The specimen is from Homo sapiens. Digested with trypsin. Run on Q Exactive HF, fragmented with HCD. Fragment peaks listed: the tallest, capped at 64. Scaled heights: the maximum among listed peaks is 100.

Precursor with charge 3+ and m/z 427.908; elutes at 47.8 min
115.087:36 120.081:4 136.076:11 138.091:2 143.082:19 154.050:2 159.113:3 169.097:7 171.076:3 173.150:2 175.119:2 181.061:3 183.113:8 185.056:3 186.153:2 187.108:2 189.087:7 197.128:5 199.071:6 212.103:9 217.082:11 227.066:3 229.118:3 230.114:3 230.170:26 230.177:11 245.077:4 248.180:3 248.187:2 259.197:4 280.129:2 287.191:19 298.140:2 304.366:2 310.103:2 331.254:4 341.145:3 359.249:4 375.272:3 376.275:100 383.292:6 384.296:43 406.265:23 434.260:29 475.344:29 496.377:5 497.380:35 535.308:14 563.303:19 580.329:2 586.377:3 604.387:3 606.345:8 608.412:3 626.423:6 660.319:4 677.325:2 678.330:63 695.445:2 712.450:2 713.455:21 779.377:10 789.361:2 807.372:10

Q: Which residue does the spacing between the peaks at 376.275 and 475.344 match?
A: The peaks are 99.069 apart, matching valine (V) with residue mass 99.068.

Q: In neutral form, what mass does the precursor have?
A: 1280.702 Da, found by subtracting 1.00728 from the m/z and multiplying the difference by 3.

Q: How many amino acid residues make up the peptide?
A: Residues: 7.

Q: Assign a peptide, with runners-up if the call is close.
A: {"[+229.1629]-GFEDEVK[+229.1629]": "very high"}

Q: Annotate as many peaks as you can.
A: 376.275 = y(1) | 678.330 = b(4) | 475.344 = y(2) | 434.260 = b(2) | 230.170 = whole tag | 406.265 = a(2) | 287.191 = b(1) | 563.303 = b(3) | 535.308 = a(3) | 217.082 = internal ED-CO | 807.372 = b(5) | 779.377 = a(5) | 660.319 = b(4)-H2O | 245.077 = internal ED | 259.197 = a(1) | 120.081 = imm(F) | 359.249 = y(1)-NH3 | 586.377 = y(3)-H2O | 229.118 = internal EV | 604.387 = y(3) | 227.066 = internal ED-H2O | 789.361 = b(5)-H2O

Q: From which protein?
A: eIF5-mimic protein 2 (BZW1, Q7L1Q6), residues 127 to 133.